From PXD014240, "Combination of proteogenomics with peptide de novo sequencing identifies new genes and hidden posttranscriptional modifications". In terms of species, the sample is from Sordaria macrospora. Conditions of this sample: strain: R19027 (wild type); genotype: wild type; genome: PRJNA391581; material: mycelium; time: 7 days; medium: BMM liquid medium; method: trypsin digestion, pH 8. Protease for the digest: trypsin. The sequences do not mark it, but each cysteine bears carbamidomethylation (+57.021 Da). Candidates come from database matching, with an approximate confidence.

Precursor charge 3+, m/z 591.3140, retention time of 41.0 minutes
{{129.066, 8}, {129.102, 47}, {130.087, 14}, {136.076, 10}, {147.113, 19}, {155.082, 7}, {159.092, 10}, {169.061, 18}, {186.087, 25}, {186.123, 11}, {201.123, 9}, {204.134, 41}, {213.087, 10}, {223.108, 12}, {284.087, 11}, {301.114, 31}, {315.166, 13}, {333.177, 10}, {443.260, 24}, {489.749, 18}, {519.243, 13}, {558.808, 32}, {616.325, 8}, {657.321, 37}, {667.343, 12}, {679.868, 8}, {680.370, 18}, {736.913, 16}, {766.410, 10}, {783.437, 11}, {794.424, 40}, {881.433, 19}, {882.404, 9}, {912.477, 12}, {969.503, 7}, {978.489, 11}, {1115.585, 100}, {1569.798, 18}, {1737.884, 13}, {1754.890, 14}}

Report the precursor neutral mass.
First m/z − 1.00728, then × 3: 1770.920 Da.

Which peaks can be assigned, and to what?
* 147.113 = y1+
* 204.134 = y2+
* 333.177 = y3+
* 519.243 = y5+
* 679.868 = y12++
* 186.087 = b2+
* 301.114 = b3+
* 657.321 = b6+
* 129.102 = y1-H2O+
* 130.087 = y1-NH3+
* 186.123 = y2-H2O+
* 315.166 = y3-H2O+
* 1569.798 = y14-NH3+
* 169.061 = b2-NH3+
* 284.087 = b3-NH3+

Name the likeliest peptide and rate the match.
* GQDIKDIRDVLGEEGK, probability 0.99

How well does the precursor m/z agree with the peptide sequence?
Against the calculated m/z of 591.3110, the error is +5.1 ppm.